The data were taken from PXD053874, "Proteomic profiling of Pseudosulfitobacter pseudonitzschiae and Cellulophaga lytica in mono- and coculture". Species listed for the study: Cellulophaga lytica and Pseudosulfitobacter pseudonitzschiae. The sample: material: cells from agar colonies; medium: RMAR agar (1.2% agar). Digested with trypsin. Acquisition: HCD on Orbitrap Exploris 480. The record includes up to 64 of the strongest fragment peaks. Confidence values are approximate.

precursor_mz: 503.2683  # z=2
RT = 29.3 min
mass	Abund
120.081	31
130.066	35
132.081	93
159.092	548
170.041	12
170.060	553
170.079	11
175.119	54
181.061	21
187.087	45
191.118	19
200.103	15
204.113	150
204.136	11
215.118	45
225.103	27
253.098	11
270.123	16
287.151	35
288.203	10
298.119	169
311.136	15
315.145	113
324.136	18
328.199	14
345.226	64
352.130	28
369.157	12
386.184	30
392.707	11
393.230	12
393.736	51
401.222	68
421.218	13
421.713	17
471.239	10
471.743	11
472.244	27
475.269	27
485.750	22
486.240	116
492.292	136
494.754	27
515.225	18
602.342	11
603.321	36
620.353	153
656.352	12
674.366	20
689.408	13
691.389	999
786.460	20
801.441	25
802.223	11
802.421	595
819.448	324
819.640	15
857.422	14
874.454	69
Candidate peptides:
1) WQAQFGLR (99%)
Calculated mass: 1004.5192 Da
Precursor error: +2.8 ppm
Bonds covered: 7 of 7
Protein: TonB-dependent receptor plug (Celly_0308, F0RHN4)
Location: 1041-1048
Protein's organism: Cellulophaga lytica
Precursor neutral mass: 1004.522 Da
Residues whose order the peaks leave open: none
Fragment assignments:
| m/z | ion |
|---|---|
| 691.39 | y6 |
| 802.42 | y7-NH3 |
| 159.09 | imm. W |
| 819.45 | y7 |
| 298.12 | b2-NH3 |
| 620.35 | y5 |
| 492.29 | y4 |
| 315.15 | b2 |
| 345.23 | y3 |
| 175.12 | y1 |
| 603.32 | y5-NH3 |
| 287.15 | a2 |
| 120.08 | imm. F |
| 386.18 | b3 |
| 494.75 | p-NH3 2+ |
| 475.27 | y4-NH3 |
| 674.37 | y6-NH3 |
| 200.10 | internal QA |
| 328.20 | y3-NH3 |
| 369.16 | b3-NH3 |
| 288.20 | y2 |